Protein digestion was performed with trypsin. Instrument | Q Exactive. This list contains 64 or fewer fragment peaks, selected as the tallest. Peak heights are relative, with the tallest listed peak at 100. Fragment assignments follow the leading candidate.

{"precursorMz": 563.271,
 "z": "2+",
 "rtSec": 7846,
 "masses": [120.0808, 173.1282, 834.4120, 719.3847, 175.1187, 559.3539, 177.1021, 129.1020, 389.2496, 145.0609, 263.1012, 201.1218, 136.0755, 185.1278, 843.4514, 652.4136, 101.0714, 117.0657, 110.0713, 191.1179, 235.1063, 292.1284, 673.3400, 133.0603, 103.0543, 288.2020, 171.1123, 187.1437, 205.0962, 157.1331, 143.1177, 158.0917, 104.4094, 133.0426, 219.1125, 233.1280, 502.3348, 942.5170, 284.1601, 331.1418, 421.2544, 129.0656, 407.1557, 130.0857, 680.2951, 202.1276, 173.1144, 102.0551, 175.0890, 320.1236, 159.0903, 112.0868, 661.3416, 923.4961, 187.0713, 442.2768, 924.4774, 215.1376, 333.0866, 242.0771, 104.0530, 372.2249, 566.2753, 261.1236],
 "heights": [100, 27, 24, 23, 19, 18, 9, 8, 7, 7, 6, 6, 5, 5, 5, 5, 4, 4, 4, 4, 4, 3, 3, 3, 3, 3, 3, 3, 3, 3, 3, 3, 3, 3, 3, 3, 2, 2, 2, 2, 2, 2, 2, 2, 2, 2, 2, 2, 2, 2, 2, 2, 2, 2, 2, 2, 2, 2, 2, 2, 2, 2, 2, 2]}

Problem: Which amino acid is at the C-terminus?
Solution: Arginine, written R.

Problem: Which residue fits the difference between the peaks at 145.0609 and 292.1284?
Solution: The gap equals 147.0675 and corresponds to phenylalanine (F), which has a residue mass of 147.0684.

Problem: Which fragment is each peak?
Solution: 175.1187 (y1 +R), 288.2020 (y2 +L), 389.2496 (y3 +T), 502.3348 (y4 +L), 559.3539 (y5 +G), 719.3847 (y6 +C(+57.02)), 834.4120 (y7 +D), 145.0609 (b2 +SG), 292.1284 (b3 +F), 407.1557 (b4 +D), 158.0917 (y1-17), 372.2249 (y3-17), 117.0657 (a2), 143.1177 (int. GL-28), 171.1123 (int. GL), 177.1021 (int. GF-28), 187.1437 (int. LT-28), 205.0962 (int. GF), 215.1376 (int. LT), 235.1063 (int. FD-28), 263.1012 (int. FD), 320.1236 (int. GFD), 331.1418 (int. C(+57.02)GL), 333.0866 (int. DC(+57.02)G), 112.0868 (R-17 immonium), 120.0808 (F immonium), 133.0426 (C(cam) immonium)

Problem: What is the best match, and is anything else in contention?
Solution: SGFDC(+57.02)GLTLR
Posterior probability: 99%